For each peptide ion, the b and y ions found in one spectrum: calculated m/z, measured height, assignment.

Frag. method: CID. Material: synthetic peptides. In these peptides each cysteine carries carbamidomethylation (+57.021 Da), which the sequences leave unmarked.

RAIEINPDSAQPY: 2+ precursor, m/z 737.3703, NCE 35
279.134	42	y2
341.230	2	b3
407.193	3	y3
470.272	3	b4
478.230	2	y4
498.759	3	b9^2+
534.278	2	b10^2+
565.262	2	y5
583.356	9	b5
598.307	8	b11^2+
646.833	5	b12^2+
680.289	17	y6
697.399	23	b6
777.341	14	y7
891.384	7	y8
909.479	3	b8
996.511	3	b9
1004.468	5	y9
1067.548	9	b10
1133.511	2	y10
1195.607	100	b11

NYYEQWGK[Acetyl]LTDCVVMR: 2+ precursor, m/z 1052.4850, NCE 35
306.159	5	y2
405.228	15	y3
441.177	8	b3
504.296	6	y4
570.219	5	b4
582.299	2	y9^2+
610.810	3	y10^2+
612.788	3	b9^2+
663.312	2	b10^2+
664.327	33	y5
698.278	4	b5
703.850	5	y11^2+
720.825	2	b11^2+
767.879	3	y12^2+
779.354	36	y6
832.400	10	y13^2+
850.375	6	b13^2+
880.402	66	y7
884.357	35	b6
913.932	27	y14^2+
941.379	8	b7
965.429	5	b15^2+
993.486	83	y8
995.464	9	y15^2+
1111.484	36	b8
1163.591	23	y9
1220.613	100	y10
1224.568	31	b9
1325.616	16	b10
1406.692	64	y11
1440.643	16	b11
1534.750	23	y12
1600.674	3	b12
1663.793	7	y13
1699.742	12	b13
1798.811	14	b14
1826.856	3	y14
1929.851	6	b15

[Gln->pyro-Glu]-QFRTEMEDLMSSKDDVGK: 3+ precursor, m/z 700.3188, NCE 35
204.134	2	y2
303.203	22	y3
374.695	1	y7^2+
415.209	2	b3
418.230	13	y4
453.195	2	b7^2+
483.732	8	y9^2+
510.708	3	b8^2+
516.257	2	b4
533.257	10	y5
540.274	20	y10^2+
567.250	4	b9^2+
597.787	5	y11^2+
632.770	6	b10^2+
645.299	12	b5
661.352	6	y6
662.308	4	y12^2+
727.829	3	y13^2+
748.384	12	y7
776.340	12	b6
783.850	2	b13^2+
792.350	1	y14^2+
835.416	38	y8
841.363	16	b14^2+
842.874	5	y15^2+
898.877	100	b15^2+
905.382	9	b7
920.924	2	y16^2+
948.411	6	b16^2+
966.456	36	y9
976.922	6	b17^2+
1020.409	47	b8
1079.540	1	y10
1133.493	24	b9
1264.534	11	b10
1351.566	3	b11
1438.598	3	b12

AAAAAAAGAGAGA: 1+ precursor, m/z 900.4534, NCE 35
285.156	1	b4
356.193	1	b5
427.230	5	b6
474.231	6	y7
498.267	9	b7
545.268	3	y8
555.289	15	b8
616.305	2	y9
626.326	26	b9
683.347	43	b10
687.342	3	y10
754.384	100	b11
758.379	4	y11
811.406	40	b12
829.416	6	y12

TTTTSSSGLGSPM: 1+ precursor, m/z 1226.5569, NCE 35
561.270	7	y6
648.302	9	y7
735.334	7	y8
822.366	9	y9
836.400	17	b9
893.421	11	b10
923.414	4	y10
980.453	100	b11
1024.462	6	y11

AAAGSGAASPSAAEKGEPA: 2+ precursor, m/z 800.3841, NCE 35
358.172	1	b5
415.194	2	b6
486.231	4	b7
501.267	7	y5
522.254	1	y11^2+
557.268	8	b8
614.302	1	b15^2+
630.309	5	y6
642.813	3	b16^2+
644.300	12	b9
665.318	1	y15^2+
693.828	9	y16^2+
701.346	8	y7
707.334	58	b17^2+
729.347	9	y17^2+
755.860	10	b18^2+
772.384	5	y8
828.385	3	b11
859.416	3	y9
899.422	4	b12
956.468	55	y10
970.459	4	b13
1043.500	32	y11
1099.501	6	b14
1114.537	19	y12
1185.575	4	y13
1227.596	4	b15
1242.596	6	y14
1284.618	2	b16
1413.661	100	b17